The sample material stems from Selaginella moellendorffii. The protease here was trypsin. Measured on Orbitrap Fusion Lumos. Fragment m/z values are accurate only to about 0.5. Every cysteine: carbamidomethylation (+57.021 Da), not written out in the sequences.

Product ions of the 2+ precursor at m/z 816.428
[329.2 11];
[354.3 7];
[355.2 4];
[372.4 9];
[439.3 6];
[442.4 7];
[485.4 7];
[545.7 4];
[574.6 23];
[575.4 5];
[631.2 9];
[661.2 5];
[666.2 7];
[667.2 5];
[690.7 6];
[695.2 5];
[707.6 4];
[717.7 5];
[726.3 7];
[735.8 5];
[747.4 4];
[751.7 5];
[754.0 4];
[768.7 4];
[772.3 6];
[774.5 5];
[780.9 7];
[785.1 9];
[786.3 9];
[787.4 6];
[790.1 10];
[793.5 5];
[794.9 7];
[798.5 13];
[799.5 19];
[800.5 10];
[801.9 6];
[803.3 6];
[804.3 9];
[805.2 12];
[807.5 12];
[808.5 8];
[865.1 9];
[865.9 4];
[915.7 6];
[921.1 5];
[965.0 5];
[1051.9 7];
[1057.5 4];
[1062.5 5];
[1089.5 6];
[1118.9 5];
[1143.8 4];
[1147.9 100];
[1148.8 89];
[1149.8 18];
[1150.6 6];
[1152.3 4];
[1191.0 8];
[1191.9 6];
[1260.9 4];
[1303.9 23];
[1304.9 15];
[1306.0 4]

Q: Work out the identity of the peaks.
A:
329.2  y(3)
354.3  b(3)-H2O
372.4  b(3)
442.4  y(4)
485.4  b(4)
574.6  y(11)++
631.2  y(12)++
717.7  y(7)
768.7  b(7)
807.5  prec-H2O++
915.7  b(8)
1147.9  y(11)
1148.8  y(11) 13C
1260.9  y(12)
1303.9  b(12)
1304.9  b(12) 13C

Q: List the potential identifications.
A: ELEIPGEFFGALPGR - near certain, 99%

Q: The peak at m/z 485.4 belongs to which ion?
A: The identity of the m/z 485.4 peak is b(4): the first 4 residues (ELEI), charge 1+.

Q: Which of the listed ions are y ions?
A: y3, y4, y7, y11 and y12.

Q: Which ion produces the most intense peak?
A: The identity of the m/z 1147.9 peak is y(11): the last 11 residues (PGEFFGALPGR), charge 1+.

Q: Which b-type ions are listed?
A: b3, b4, b7, b8 and b12.